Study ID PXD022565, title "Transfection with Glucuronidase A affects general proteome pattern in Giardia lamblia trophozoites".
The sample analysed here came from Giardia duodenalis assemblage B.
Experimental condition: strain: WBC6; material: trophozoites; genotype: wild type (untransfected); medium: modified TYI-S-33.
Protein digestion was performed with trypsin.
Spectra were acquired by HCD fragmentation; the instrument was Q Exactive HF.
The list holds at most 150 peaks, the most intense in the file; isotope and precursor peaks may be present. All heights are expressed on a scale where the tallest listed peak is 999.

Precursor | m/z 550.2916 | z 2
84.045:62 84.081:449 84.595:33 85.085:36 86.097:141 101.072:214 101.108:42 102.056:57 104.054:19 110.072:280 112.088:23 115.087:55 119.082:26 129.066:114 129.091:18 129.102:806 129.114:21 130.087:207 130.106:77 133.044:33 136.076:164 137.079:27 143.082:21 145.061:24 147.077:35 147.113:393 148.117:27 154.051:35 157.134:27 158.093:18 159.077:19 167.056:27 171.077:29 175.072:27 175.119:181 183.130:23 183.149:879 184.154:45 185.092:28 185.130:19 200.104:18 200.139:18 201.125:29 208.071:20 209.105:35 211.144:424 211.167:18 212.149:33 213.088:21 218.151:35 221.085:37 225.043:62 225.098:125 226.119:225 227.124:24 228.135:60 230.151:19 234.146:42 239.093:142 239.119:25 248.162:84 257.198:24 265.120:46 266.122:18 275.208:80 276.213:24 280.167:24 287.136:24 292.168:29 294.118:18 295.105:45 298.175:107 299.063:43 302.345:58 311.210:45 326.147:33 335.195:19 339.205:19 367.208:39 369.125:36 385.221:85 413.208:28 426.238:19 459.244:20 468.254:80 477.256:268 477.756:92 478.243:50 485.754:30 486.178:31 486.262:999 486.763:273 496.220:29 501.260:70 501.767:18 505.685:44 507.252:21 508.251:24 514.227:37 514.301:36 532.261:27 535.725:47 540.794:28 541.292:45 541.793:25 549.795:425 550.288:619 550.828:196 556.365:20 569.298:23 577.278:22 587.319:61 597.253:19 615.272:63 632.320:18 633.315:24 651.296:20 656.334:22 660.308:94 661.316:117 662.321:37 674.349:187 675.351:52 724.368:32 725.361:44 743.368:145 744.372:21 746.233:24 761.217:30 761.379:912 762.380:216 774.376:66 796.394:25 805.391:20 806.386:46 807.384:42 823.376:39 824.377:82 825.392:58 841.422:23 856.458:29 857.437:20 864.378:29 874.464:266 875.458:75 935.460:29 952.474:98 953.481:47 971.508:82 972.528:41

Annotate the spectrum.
[(147.113, "y1 +K"), (248.162, "y2 +T"), (385.221, "y3 +H"), (486.262, "y4 +T"), (587.319, "y5 +T"), (674.349, "y6 +S"), (761.379, "y7 +S"), (874.464, "y8 +L"), (971.508, "y9 +P"), (129.066, "b2 +GA"), (226.119, "b3 +P"), (339.205, "b4 +L"), (426.238, "b5 +S"), (129.102, "y1-H2O"), (130.087, "y1-NH3"), (230.151, "y2-H2O"), (367.208, "y3-H2O"), (468.254, "y4-H2O"), (656.334, "y6-H2O"), (743.368, "y7-H2O"), (856.458, "y8-H2O"), (857.437, "y8-NH3"), (477.256, "y9-H2O²⁺"), (935.460, "b10-H2O"), (101.072, "a2"), (311.210, "a4"), (541.292, "precursor-H2O²⁺"), (550.288, "precursor²⁺"), (147.077, "internal SS-CO"), (175.072, "internal SS"), (183.149, "internal PL-CO"), (201.125, "internal LS"), (211.144, "internal PL"), (280.167, "internal PLS-H2O"), (298.175, "internal PLS"), (84.081, "imm(K-NH3)"), (86.097, "imm(L/I)"), (101.108, "imm(K)"), (110.072, "imm(H)"), (85.085, "imm(K-NH3)+i"), (130.106, "y1-H2O+i"), (148.117, "y1+i"), (184.154, "internal PL-CO+i"), (212.149, "internal PL+i"), (227.124, "b3+i"), (477.756, "y9-H2O²⁺+i"), (541.793, "precursor-H2O²⁺+i"), (675.351, "y6+i"), (744.372, "y7-H2O+i"), (762.380, "y7+i")]

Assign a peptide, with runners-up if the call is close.
GAPLSSTTHTK, near certain

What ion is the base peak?
Ion y4 is the peak at m/z 486.262: the last 4 residues (THTK), charge 1+.

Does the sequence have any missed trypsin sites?
Zero missed sites.

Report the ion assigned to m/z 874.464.
The peak at m/z 874.464 is the ion y8, which here means the last 8 residues (LSSTTHTK), charge 1+.